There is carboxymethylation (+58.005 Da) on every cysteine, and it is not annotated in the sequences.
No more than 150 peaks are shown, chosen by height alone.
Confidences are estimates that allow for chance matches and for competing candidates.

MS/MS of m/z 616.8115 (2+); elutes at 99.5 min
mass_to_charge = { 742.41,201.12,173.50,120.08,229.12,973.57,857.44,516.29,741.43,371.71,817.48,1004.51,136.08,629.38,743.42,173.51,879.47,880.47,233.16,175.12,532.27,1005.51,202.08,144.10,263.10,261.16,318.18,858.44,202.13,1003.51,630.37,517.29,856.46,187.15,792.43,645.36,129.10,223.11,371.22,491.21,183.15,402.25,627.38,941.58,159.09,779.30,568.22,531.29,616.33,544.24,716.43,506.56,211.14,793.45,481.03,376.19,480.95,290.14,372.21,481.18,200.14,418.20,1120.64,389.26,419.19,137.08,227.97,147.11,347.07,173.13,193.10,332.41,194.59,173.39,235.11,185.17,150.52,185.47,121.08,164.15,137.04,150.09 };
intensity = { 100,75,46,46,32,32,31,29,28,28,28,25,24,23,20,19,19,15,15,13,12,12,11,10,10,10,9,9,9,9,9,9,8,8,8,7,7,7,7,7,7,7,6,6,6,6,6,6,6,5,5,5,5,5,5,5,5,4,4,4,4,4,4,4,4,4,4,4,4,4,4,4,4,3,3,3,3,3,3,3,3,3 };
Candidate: DLFDPIIQ[Deamidated]DR (98%)
Modified residues: deamidation on Q8 | Calculated mass: 1231.6085 Da | Bond coverage: 8 of 9 | Source protein: Creatine kinase M-type (CKM, Q5XLD3) | Residues whose order the peaks leave open: D1-L2
Explained peaks: F immonium (120.08) | F immonium M+1 (121.08) | y1 (175.12) | internal PI-CO (183.15) | a2 (201.12) | a2 M+1 (202.13) | internal PI (211.14) | b2 (229.12) | internal LF-CO (233.16) | internal LF (261.16) | internal FD (263.10) | y2 (290.14) | y6++ (371.71) | y6++ M+1 (372.21) | b3 (376.19) | y3 (419.19) | b4 (491.21) | y4 (532.27) | y5 (645.36) | y6 (742.41) | y6 M+1 (743.42) | y7 (857.44) | y7 M+1 (858.44) | y8 (1004.51) | y8 M+1 (1005.51)

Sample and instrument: Taxonomy: Sus scrofa. Conditions of this sample: material: vocal fold; treatment: decellularized. The protease used was trypsin. Mass spectrometer: Orbitrap Fusion.